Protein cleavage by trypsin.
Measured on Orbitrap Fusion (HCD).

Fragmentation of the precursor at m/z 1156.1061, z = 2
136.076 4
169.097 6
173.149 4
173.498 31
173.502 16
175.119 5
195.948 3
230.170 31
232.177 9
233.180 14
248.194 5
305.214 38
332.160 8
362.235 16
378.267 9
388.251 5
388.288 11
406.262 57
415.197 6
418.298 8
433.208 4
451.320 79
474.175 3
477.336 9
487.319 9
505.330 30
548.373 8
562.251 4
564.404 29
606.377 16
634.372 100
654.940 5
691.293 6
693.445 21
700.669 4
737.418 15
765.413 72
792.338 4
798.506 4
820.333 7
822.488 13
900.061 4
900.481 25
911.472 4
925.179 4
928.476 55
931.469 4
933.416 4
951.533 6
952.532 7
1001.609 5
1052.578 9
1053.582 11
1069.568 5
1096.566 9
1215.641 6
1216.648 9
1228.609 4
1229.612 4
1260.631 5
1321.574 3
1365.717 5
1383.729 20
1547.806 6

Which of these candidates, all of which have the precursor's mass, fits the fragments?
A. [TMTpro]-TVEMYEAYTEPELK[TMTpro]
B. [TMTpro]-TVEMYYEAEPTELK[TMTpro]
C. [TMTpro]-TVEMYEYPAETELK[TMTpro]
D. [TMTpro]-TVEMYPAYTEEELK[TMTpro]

D fits best. Count of matched b and y ions: 9 for A, 9 for B, 9 for C and 14 for D.

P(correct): 0.99
Interpreted peaks: 136.076 imm. Y, 169.097 internal-PA, 305.214 intact tag, 332.160 internal-YPA, 378.267 a1+, 406.262 b1+, 433.208 internal-PAYT, 451.320 y1+, 477.336 a2+, 487.319 b2-H2O+, 505.330 b2+, 562.251 internal-PAYTE, 564.404 y2+, 606.377 a3+, 634.372 b3+, 691.293 internal-PAYTEE, 693.445 y3+, 737.418 a4+, 765.413 b4+, 822.488 y4+, 900.481 a5+, 928.476 b5+, 951.533 y5+, 1052.578 y6+, 1053.582 y6+ iso1, 1096.566 b7+, 1215.641 y7+, 1365.717 y9-H2O+, 1383.729 y9+